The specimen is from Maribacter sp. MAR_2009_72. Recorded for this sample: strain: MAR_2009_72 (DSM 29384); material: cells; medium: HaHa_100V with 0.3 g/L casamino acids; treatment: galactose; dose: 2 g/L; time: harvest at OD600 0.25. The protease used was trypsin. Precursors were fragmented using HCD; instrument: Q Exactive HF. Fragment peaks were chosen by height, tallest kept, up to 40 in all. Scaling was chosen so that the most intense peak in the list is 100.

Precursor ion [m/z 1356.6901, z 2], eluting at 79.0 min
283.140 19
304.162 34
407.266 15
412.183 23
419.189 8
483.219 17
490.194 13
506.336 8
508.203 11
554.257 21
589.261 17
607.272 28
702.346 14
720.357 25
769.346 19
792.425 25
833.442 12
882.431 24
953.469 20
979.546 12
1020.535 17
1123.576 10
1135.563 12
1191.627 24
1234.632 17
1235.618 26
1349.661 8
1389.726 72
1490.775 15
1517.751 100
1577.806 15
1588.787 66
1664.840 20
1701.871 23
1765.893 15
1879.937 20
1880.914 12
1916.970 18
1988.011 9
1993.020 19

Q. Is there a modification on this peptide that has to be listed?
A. No reportable modification.

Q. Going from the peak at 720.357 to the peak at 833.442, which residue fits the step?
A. Gap: 113.085 | Match: leucine or isoleucine (L/I) | Residue mass: 113.084

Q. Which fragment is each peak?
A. y13 at 1389.73, b6 at 607.27, b7 at 720.36, y11 at 1191.63, y18 at 1879.94, y16 at 1664.84, y19 at 1993.02, b6-H2O at 589.26, y15 at 1577.81, y14 at 1490.78, y3 at 407.27, y17 at 1765.89, b7-H2O at 702.35, b5-H2O at 490.19, b8 at 833.44, b11 at 1135.56, y9 at 979.55, b5 at 508.20, y4 at 506.34

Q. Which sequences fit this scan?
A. SGFTDVILNTSSTPTPDSASDIVFLK
Certainty: high

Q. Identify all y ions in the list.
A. y3, y4, y9, y11, y13, y14, y15, y16, y17, y18 and y19.

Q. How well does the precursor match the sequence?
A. From the calculated m/z, 1356.6844, an error of +4.2 ppm follows.

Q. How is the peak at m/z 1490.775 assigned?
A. For m/z 1490.775, the assignment is y14: the last 14 residues (TPTPDSASDIVFLK), charge 1+.